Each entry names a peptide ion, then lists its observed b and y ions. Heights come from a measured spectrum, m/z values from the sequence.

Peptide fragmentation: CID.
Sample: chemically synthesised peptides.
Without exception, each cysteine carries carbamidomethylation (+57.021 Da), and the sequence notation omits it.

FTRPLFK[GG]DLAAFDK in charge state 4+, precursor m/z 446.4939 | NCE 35
147.113 4 y1
203.116 1 b3^2+
205.108 2 y3^2+
240.626 13 y4^2+
249.123 4 b2
251.642 1 b4^2+
262.140 8 y2
276.145 7 y5^2+
308.184 5 b5^2+
332.687 11 y6^2+
335.527 2 b7^3+
341.182 1 y8^3+
373.870 16 b8^3+
381.719 13 b6^2+
390.200 5 y7^2+
409.208 39 y3
411.564 54 b9^3+
427.899 30 y10^3+
435.243 66 b10^3+
458.922 9 b11^3+
480.245 100 y4
502.277 8 b4
507.945 9 b12^3+
511.269 16 y8^2+
512.284 28 y12^3+
545.967 68 y13^3+
551.282 77 y5
560.301 28 b8^2+
584.803 10 y9^2+
615.361 17 b5
616.843 11 b9^2+
641.346 2 y10^2+
652.362 5 b10^2+
664.366 8 y6
687.880 7 b11^2+
689.872 3 y11^2+
761.414 2 b12^2+
762.430 7 b6
779.393 4 y7

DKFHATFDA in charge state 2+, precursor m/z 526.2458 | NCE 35
205.082 6 y2
244.129 3 b2
300.150 1 b5^2+
350.674 2 b6^2+
352.150 7 y3
391.198 4 b3
424.208 18 b7^2+
453.198 6 y4
468.732 17 y8^2+
481.722 100 b8^2+
599.294 17 b5
661.294 7 y6
700.341 12 b6
808.362 13 y7
847.410 12 b7
962.437 2 b8

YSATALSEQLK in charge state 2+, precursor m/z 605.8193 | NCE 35
251.103 13 b2
260.197 8 y2
322.140 4 b3
388.255 11 y3
394.729 4 y7^2+
423.187 15 b4
445.253 20 y8^2+
480.772 7 y9^2+
494.225 19 b5
517.298 26 y4
694.341 8 b7
717.414 100 y6
788.451 58 y7
823.383 4 b8
889.499 41 y8
951.442 4 b9
960.536 43 y9
1047.568 10 y10
1064.526 12 b10

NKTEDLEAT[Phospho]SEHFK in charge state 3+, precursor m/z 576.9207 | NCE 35
216.124 2 y3^2+
243.145 7 b2
294.181 7 y2
294.635 2 b5^2+
324.161 6 y5^2+
344.193 2 b3
351.177 2 b6^2+
414.668 1 y6^2+
415.698 6 b7^2+
431.240 5 y3
450.187 7 y7^2+
451.217 5 b8^2+
473.235 2 b4
514.708 100 y8^2+
541.724 9 b9^2+
560.283 12 y4
571.250 6 y9^2+
588.262 11 b5
628.763 4 y10^2+
647.315 11 y5
649.761 2 b11^2+
693.285 3 y11^2+
701.346 9 b6
718.290 8 b12^2+
743.809 39 y12^2+
791.825 4 b13^2+
807.856 3 y13^2+
828.329 5 y6
830.389 8 b7
899.366 5 y7
901.426 2 b8

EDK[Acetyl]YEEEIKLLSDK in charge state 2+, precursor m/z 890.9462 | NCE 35
262.140 2 y2
349.172 20 y3
415.182 15 b3
462.256 19 y4
539.732 2 b8^2+
575.340 26 y5
578.246 4 b4
683.859 6 y11^2+
703.435 34 y6
707.288 4 b5
760.380 6 b12^2+
768.911 100 y12^2+
816.519 23 y7
817.893 8 b13^2+
826.425 17 y13^2+
836.331 4 b6
945.562 22 y8
965.373 9 b7
1074.604 36 y9
1078.458 17 b8
1203.647 46 y10
1206.552 3 b9
1319.637 13 b10
1366.710 34 y11
1432.721 18 b11
1519.753 3 b12
1634.780 11 b13

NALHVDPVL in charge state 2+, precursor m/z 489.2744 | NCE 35
328.223 7 y3
374.193 9 b7^2+
423.727 100 b8^2+
432.253 12 y8^2+
443.250 3 y4
535.299 2 b5
650.326 8 b6
747.378 7 b7
792.461 3 y7
846.447 37 b8

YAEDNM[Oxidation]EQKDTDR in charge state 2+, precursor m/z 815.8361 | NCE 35
235.108 2 b2
290.146 5 y2
364.150 5 b3
391.194 63 y3
479.177 17 b4
506.221 54 y4
519.730 4 y8^2+
576.751 91 y9^2+
593.220 9 b5
634.315 100 y5
698.786 69 y11^2+
728.780 2 b12^2+
734.304 32 y12^2+
740.256 6 b6
762.374 68 y6
869.298 8 b7
891.417 35 y7
997.357 7 b8
1038.452 15 y8
1125.452 11 b9
1152.495 35 y9
1240.479 45 b10
1267.522 11 y10
1341.526 3 b11
1396.564 5 y11
1456.553 35 b12

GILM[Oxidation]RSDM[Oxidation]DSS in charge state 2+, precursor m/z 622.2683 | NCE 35
284.197 2 b3
308.109 2 y3
431.232 4 b4
455.144 3 y4
468.717 2 b8^2+
526.231 26 b9^2+
537.216 36 y9^2+
570.171 100 y5
587.333 8 b5
593.758 1 y10^2+
657.203 5 y6
674.365 6 b6
789.392 6 b7
813.304 6 y7
936.428 12 b8
960.340 9 y8
1051.455 9 b9
1073.424 3 y9

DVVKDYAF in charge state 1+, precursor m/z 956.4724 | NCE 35
314.171 3 b3
442.266 5 b4
557.293 28 b5
643.309 28 y5
720.356 68 b6
742.377 23 y6
791.393 100 b7
841.445 13 y7